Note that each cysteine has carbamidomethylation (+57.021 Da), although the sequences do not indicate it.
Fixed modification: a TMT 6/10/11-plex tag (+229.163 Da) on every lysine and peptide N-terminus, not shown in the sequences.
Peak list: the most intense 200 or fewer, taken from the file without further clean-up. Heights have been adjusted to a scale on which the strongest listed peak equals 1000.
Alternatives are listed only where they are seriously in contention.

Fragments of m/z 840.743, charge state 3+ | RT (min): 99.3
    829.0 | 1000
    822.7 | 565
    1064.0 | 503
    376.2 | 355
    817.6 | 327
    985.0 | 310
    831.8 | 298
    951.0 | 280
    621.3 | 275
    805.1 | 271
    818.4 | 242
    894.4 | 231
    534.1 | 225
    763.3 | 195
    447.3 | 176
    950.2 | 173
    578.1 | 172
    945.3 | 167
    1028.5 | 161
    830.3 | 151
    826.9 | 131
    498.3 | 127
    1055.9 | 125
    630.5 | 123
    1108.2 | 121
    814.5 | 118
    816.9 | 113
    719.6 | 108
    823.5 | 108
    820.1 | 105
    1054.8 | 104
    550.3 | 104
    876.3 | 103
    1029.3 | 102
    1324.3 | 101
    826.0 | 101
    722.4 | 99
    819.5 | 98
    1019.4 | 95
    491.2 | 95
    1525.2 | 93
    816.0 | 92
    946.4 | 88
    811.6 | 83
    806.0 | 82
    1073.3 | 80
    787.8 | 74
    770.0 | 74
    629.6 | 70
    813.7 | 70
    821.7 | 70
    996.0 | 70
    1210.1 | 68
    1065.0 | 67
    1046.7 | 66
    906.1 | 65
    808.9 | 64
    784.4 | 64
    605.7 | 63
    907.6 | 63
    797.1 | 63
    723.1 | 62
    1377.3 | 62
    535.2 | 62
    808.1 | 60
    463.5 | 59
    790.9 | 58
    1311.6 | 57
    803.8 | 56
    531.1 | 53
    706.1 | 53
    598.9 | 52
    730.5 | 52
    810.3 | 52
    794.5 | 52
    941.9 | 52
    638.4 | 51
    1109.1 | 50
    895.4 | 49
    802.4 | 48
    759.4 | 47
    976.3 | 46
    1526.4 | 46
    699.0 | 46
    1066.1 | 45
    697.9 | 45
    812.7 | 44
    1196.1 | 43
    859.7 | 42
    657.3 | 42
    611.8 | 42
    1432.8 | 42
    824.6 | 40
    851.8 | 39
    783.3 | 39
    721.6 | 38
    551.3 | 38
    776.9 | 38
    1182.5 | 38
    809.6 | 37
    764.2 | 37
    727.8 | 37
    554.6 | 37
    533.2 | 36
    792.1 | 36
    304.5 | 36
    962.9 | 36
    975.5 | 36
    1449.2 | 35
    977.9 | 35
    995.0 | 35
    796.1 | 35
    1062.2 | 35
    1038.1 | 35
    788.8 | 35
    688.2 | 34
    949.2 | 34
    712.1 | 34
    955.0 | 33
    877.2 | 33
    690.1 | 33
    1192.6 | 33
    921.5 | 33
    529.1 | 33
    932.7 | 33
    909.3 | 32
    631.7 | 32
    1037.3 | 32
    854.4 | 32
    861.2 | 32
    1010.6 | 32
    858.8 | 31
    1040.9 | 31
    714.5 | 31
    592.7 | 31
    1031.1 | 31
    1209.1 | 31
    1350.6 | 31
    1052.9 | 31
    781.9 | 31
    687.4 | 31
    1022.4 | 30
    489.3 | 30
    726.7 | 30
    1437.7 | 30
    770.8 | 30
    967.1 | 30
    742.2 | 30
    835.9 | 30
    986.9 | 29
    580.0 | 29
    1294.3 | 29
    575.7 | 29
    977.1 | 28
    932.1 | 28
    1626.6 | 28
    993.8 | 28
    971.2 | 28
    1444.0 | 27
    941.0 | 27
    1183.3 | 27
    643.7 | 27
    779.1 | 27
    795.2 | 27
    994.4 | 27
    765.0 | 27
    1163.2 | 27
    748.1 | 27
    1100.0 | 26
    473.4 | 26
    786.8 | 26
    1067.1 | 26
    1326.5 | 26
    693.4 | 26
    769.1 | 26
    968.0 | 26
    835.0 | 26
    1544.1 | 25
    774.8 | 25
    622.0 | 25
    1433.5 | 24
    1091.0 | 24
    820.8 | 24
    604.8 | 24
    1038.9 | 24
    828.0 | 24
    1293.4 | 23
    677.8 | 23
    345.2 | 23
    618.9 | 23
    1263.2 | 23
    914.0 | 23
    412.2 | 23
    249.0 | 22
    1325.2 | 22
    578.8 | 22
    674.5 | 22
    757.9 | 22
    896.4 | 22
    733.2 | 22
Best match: DSVVWEYTDNSTGDTSSAK [near certain]
Molecular formula: C102[13C]8H168N24[15N]2O41 | Monoisotopic mass: 2519.2069 Da | Backbone bonds with an ion: 14 of 18 | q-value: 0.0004 | Protein match: Terminal uridylyltransferase 7 (Tut7, Q5BLK4) | Protein positions: 505-523 | Organism: Mus musculus | Neutral mass: 2519.207 Da | Order taken from the database: S2-V4, W5-E6, G13-D14
Fragment assignments: b1+ (345.2), y1+ (376.2), y2+ (447.3), y8++ (498.3), y3+ (534.1), y3+ isotope (535.2), y4+ (621.3), b4+ (630.5), b10++ (719.6), y5+ (722.4), b11++ (763.3), y7-H2O+ (876.3), y7-H2O+ isotope (877.2), y7+ (894.4), y7+ isotope (895.4), b6+ (945.3), b6+ isotope (946.4), b15++ (950.2), b16-H2O++ (985.0), b17-H2O++ (1028.5), b18-H2O++ (1064.0), b7+ (1108.2), b7+ isotope (1109.1), y11+ (1311.6), b9+ (1324.3), b9+ isotope (1325.2), b12+ (1626.6)

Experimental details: Species in the dataset: Homo sapiens and Mus musculus. Experimental condition: material: hippocampus; tmt channels: Ubqln2 knockout and wild type littermates mixed; method: TMT10-plex SPS-MS3, Orbitrap Fusion; fraction: 10. Proteolysis was carried out with trypsin. Peptide fragmentation: CID. Expect fragment mass errors of up to 0.5 m/z.